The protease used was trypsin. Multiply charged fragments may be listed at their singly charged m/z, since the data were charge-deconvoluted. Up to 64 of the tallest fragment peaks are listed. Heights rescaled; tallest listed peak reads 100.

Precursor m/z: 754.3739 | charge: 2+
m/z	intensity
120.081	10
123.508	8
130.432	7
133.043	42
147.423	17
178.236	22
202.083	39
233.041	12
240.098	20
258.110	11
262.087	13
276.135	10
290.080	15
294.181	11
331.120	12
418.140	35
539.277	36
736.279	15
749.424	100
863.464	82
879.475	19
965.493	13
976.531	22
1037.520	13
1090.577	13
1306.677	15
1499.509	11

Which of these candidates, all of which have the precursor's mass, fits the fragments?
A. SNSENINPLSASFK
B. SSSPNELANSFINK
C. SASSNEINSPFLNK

A fits best.

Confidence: 99%
What each peak is:
120.081 imm F
202.083 b2
294.181 y2
539.277 y5
749.424 y7
863.464 y8
976.531 y9
1090.577 y10
1306.677 y12